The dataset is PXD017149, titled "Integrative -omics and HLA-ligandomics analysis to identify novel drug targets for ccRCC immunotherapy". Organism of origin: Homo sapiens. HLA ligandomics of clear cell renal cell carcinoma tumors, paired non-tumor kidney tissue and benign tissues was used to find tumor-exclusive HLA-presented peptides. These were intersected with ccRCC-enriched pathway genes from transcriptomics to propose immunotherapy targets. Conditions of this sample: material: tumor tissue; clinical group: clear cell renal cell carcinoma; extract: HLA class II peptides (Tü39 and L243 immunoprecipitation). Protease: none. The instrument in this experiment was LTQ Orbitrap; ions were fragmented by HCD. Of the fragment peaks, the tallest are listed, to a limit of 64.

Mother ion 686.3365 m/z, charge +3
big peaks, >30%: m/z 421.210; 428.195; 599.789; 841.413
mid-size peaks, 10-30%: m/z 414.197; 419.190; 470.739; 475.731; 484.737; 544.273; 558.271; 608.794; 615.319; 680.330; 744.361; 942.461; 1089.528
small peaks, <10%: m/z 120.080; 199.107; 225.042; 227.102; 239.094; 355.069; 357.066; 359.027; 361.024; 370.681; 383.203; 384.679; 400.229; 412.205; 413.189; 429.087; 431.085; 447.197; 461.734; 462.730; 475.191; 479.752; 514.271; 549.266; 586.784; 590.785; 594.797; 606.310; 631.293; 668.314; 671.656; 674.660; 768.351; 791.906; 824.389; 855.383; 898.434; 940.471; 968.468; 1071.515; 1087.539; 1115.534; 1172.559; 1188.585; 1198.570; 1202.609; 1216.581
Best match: [Gln->pyro-Glu]-QEPHRHSIFTPETNPRAG
Conf.: 0.99
Alternative assignments: none found
Formula: C89H133N29O28 | Calculated mass: 2055.9875 Da | Mass error: +0.1 ppm | Matched intensity: 79% | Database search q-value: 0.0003 | Protein match: Plasminogen (PLG, P00747) | Position in protein: 508-525 | Measured neutral mass: 2055.988 Da
Peak identities:
m/z 120.080: imm F
m/z 199.107: internal TP
m/z 227.102: internal EP
m/z 383.203: y4-NH3
m/z 384.679: b6++
m/z 400.229: y4
m/z 412.205: y8-H2O++
m/z 419.190: b7-H2O++
m/z 421.210: y8++
m/z 428.195: b7++
m/z 447.197: a4
m/z 462.730: y9-H2O++
m/z 475.191: b4
m/z 475.731: b8-H2O++
m/z 484.737: b8++
m/z 514.271: y5
m/z 549.266: b9-H2O++
m/z 558.271: b9++
m/z 599.789: b10-H2O++
m/z 606.310: y16+++
m/z 608.794: b10++
m/z 615.319: y6
m/z 631.293: b5
m/z 680.330: p-H2O+++
m/z 744.361: y7
m/z 768.351: b6
m/z 791.906: y14++
m/z 824.389: y8-NH3
m/z 841.413: y8
m/z 855.383: b7
m/z 940.471: a8
m/z 942.461: y9
m/z 968.468: b8
m/z 1071.515: y10-H2O
m/z 1087.539: a9
m/z 1089.528: y10
m/z 1115.534: b9
m/z 1188.585: a10
m/z 1198.570: b10-H2O
m/z 1202.609: y11
m/z 1216.581: b10